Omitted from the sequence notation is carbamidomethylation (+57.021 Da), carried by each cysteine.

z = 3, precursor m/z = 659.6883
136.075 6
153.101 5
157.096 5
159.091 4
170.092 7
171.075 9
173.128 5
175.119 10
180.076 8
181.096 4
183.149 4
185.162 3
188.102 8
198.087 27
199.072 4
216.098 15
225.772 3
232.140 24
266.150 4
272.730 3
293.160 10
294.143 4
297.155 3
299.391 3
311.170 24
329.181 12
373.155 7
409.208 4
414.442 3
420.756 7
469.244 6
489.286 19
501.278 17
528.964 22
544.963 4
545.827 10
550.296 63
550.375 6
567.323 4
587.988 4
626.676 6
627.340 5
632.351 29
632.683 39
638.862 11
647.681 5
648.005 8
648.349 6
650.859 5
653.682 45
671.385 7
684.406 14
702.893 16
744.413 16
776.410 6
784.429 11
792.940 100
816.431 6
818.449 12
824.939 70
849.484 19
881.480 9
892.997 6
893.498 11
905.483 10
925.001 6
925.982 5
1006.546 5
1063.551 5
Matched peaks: y1 +R = 175.119 | y2 +G = 232.140 | y3++ +E = 181.096 | y6 +PLL = 684.406 | y7++ +R = 420.756 | y8++ +H = 489.286 | y9++ +L = 545.827 | y10++ +W = 638.862 | y11++ +Q = 702.893 | y12++ +M(+15.99) = 776.410 | y13++ +P = 824.939 | y13+++ = 550.296 | y14++ +L = 881.480 | y14+++ = 587.988 | y15++ +S = 925.001 | b2 +QS = 216.098 | b3 +L = 329.181 | y12-CH4SO++ = 744.413 | y13-CH4SO++ = 792.940 | y13-NH3++ = 816.431 | y14-CH4SO++ = 849.484 | y15-CH4SO++ = 892.997 | b2-H2O = 198.087 | b2-NH3 = 199.072 | b3-H2O = 311.170 | b4-NH3 = 409.208 | a2 = 188.102 | p-H2O+++ = 653.682 | PM(+15.99)Q internal = 373.155 | Imm-W = 159.091 | y15-CH4SO++ M+1 = 893.498
Peptide candidates:
* QSLPM(+15.99)QWLHRPLLEGR (confidence 99%)
Theoretical neutral mass: 1976.0414 Da | Order not shown by the fragments: P11-L13

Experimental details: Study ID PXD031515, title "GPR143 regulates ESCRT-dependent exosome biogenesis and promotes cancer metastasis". Sample from Homo sapiens. Mass spectrometer used: Q Exactive.